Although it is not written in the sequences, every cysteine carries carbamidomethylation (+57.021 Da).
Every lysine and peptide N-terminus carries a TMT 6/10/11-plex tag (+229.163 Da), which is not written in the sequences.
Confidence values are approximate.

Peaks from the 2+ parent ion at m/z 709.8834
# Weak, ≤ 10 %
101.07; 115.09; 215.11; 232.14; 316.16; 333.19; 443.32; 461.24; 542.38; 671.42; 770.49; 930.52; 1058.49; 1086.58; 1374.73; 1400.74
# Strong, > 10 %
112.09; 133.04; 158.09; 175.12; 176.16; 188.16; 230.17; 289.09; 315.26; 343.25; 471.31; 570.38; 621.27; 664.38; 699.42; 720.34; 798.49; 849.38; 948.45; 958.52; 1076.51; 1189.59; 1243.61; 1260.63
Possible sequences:
1) LQVEVCQTGR, 0.99
PTMs: only the fixed ones
Monoisotopic mass: 1417.7550 Da
Matched intensity: 80%
Cleavages seen: 9 of 9
From protein: Kazal-like domain-containing protein (NEMVEDRAFT_v1g107573, A7S7E5)
Measured neutral mass: 1417.752 Da
Labelled peaks: 101.07 is Imm-Q; 112.09 is Imm-R-NH3; 133.04 is Imm-C(cam); 158.09 is y1-NH3; 175.12 is y1; 215.11 is y2-NH3; 230.17 is cleaved tag; 232.14 is y2; 289.09 is int CQ; 315.26 is a1; 316.16 is y3-NH3; 333.19 is y3; 343.25 is b1; 443.32 is a2; 461.24 is y4; 471.31 is b2; 542.38 is a3; 570.38 is b3; 621.27 is y5; 671.42 is a4; 699.42 is b4; 720.34 is y6; 770.49 is a5; 798.49 is b5; 849.38 is y7; 930.52 is a6; 948.45 is y8; 958.52 is b6; 1058.49 is y9-H2O; 1076.51 is y9; 1086.58 is b7

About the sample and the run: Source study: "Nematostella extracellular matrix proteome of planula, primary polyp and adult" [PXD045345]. Taxonomy: Nematostella vectensis. Sample details: material: decellularized mesoglea (extracellular matrix). Protease for the digest: trypsin. Measurements were performed with Q Exactive as the instrument.